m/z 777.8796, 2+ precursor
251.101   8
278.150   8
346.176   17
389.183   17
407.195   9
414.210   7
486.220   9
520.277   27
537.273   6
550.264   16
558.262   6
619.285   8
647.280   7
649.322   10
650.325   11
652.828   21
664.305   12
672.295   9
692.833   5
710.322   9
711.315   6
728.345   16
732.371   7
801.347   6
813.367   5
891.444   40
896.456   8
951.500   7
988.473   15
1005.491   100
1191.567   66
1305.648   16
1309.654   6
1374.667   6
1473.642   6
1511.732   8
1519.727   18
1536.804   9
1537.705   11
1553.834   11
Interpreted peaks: 278.150 y2 +MK | 407.195 y3 +E | 520.277 y4 +I | 649.322 y5 +E | 891.444 y7 +IE | 1005.491 y8 +N | 1191.567 y9 +W | 652.828 y10^2+ +L | 251.101 b2 +YS | 550.264 b4 +LW | 664.305 b5 +N | 389.183 y3-H2O | 1374.667 y11-NH3 | 346.176 b3-H2O | 647.280 b5-NH3 | 414.210 internal LWN | 486.220 internal NIEE
Candidate peptides:
1) YSLWNIEEIEMK, 99%
PTMs: none
Chemical formula: C71H107N15O22S
Matched intensity: 64%
Backbone bonds with an ion: 8 of 11
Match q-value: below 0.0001

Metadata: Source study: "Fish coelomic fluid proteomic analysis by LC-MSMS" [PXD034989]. Proteolysis: trypsin. MS used: timsTOF Pro.